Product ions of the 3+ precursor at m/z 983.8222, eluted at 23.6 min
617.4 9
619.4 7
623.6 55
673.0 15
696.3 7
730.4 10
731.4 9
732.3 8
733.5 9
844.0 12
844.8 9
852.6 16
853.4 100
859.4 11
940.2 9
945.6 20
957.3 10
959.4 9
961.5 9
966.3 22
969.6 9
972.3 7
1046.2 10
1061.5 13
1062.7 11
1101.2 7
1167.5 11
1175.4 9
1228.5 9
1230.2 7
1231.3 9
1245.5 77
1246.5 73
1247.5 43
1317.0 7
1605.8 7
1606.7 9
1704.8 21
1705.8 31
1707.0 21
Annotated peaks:
- y6, 619.4
- y7 +L, 732.3
- y12, 1245.5
- y13^2 +V, 673.0
- y17^2, 852.6
- y21^2, 1046.2
- y23^2 +IE, 1167.5
- b6, 617.4
- b7 +I, 730.4
- b8 +E, 859.4
- b10 +MA, 1061.5
- b11 +N, 1175.4
- b14^2 +AGS, 696.3
- b16 +SQ, 1605.8
- b17 +V, 1704.8
- b17^2, 853.4
- b19^2 +PD, 959.4
- b24^2, 1230.2
- y12-17, 1228.5
- y12^2 or b12^2, 623.6
- b17-18^2 or y17-17^2, 844.0
Sequence: LGLAYVIEMANAGSSQVPDDSVLQDGTAK
P(correct): 90%
Monoisotopic mass: 2948.4437 Da
Precursor mass error: +0.4 ppm
Bond coverage: 13 of 28
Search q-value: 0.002
Precursor neutral mass: 2948.445 Da
Order not fixed by the main ion series: L1-V6, M9-A10, G13-S14, S15-Q16, P18-D19, D20-V22, D25-K29

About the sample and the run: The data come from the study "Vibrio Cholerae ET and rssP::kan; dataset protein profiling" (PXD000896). Sample species: Vibrio cholerae. Pooled culture supernatants (20 µg protein) run on 10% Bis-Tris gel, cut into ten segments, reduced, alkylated, trypsin-digested; nanoLC-MS/MS on NanoAcquity with LTQ Orbitrap Velos, data-dependent top-15 acquisition. Sample details: strain: N16961 (El Tor O1); material: culture supernatant; genotype: rssP::kan (rhombosortase VC1981 insertion mutant); medium: LB broth; fraction: gel segment 10. Proteolysis was carried out with trypsin. The instrument used was LTQ Orbitrap Velos. The fragment scans are low resolution (about ±0.5 m/z).